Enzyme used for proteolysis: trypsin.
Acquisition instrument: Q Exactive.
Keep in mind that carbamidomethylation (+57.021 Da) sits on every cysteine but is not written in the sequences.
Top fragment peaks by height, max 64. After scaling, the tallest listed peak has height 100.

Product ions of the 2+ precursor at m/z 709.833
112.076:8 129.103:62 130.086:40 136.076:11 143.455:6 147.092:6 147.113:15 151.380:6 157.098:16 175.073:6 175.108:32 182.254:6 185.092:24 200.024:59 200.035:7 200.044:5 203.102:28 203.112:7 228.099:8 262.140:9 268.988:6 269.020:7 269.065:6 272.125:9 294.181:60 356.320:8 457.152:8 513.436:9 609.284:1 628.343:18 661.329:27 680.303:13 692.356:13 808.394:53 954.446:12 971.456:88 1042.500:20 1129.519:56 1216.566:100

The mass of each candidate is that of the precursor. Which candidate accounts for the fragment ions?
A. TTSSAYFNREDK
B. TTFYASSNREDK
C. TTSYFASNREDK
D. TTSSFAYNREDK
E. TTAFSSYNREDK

The peptide is TTSSAYFNREDK (A). Ion matches (b and y): 9 for A, 5 for B, 6 for C, 7 for D and 5 for E.

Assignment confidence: high, 99%
Labelled peaks:
- 129.103: y1-H2O
- 130.086: y1-NH3
- 136.076: imm Y
- 147.113: y1
- 175.073: internal SS
- 175.108: a2
- 185.092: b2-H2O
- 203.102: b2
- 262.140: y2
- 272.125: b3-H2O
- 661.329: y5
- 808.394: y6
- 954.446: y7-NH3
- 971.456: y7
- 1042.500: y8
- 1129.519: y9
- 1216.566: y10